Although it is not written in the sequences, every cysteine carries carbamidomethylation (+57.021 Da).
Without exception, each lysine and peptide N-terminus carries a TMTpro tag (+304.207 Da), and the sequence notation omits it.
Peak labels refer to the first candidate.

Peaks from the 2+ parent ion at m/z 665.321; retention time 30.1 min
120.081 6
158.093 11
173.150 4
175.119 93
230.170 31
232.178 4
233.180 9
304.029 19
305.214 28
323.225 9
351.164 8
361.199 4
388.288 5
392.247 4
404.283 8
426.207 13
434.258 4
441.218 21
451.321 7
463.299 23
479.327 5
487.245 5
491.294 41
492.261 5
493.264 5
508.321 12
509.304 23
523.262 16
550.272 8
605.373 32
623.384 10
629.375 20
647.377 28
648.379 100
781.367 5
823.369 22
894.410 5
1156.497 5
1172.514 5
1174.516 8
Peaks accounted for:
y1	175.12
y4	550.27
y7	823.37
b1	392.25
b6	894.41
y1-NH3	158.09
imm. F	120.08
whole tag	305.21
Suggested sequence: SDGSENFNR - high, 99%
PTMs: only the fixed ones
Molecular formula: C48[13C]7H85N15[15N]2O21
Matched intensity: 27%
Bonds covered: 5 of 8
Protein match: Fibrinogen-like protein 1 (Fgl1, Q5M8C6)
Observed mass: 1328.627 Da

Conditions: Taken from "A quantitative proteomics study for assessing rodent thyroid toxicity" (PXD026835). The origin of the sample is Rattus norvegicus. Conditions of this sample: strain: Wistar (RjHan:WI), male; material: liver; fraction: 1. The digest was prepared with trypsin. MS/MS on Q Exactive HF, fragmentation by HCD.